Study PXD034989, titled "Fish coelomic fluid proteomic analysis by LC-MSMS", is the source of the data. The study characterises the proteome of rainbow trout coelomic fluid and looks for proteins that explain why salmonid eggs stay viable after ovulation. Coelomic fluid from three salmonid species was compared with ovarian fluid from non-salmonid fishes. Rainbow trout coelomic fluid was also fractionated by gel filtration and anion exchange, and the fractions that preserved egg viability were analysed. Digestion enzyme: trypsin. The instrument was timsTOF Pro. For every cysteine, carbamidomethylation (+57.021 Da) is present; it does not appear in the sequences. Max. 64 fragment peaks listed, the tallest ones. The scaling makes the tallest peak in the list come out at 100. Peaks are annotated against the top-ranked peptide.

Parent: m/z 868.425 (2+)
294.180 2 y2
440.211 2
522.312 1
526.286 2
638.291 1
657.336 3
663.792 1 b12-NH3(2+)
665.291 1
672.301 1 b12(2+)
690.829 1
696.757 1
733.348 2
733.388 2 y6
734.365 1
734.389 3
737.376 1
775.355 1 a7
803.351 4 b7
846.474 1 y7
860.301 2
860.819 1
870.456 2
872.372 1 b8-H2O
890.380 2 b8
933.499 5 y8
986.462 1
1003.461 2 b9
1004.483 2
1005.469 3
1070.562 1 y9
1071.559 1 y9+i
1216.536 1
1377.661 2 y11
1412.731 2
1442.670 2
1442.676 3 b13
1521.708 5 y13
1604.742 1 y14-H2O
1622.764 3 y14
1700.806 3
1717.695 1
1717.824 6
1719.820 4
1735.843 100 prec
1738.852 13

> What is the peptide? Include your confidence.
LTGSCFHSLPDQVFK
Chance of being right: 0.99

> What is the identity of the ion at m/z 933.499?
m/z 933.499 is labelled y8, which refers to the last 8 residues (SLPDQVFK), charge 1+.

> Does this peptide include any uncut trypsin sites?
No missed sites.